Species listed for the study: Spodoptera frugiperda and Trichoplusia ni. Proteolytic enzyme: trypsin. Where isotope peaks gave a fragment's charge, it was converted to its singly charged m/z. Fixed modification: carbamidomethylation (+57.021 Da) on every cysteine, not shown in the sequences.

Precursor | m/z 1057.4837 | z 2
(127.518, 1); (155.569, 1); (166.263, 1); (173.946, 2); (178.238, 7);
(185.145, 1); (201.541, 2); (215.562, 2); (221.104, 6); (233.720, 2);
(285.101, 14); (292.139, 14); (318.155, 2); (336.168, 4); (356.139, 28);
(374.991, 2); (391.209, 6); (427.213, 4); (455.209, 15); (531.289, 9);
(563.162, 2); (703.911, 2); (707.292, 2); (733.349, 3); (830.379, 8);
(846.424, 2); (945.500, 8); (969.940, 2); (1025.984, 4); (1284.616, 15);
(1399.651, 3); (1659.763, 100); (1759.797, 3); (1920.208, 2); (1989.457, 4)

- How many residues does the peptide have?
  It contains 18 residues.

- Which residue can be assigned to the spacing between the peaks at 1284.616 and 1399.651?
  The residue matching the gap of 115.035 is aspartate (D), residue mass 115.027.

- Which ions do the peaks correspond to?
  531.289 is y4, 733.349 is y6 +SD, 846.424 is y7 +L, 945.500 is y8 +V, 1284.616 is y11 +SHD, 1399.651 is y12 +D, 1659.763 is y14 +PY, 830.379 is y14^2, 285.101 is b2 +M[Oxidation]H, 356.139 is b3 +A, 455.209 is b4 +V, 221.104 is b2-CH4SO, 292.139 is b3-CH4SO, 391.209 is b4-CH4SO, 427.213 is a4

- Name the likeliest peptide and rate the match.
  #1 M[Oxidation]HAVPYDSHDVLSDENLR: high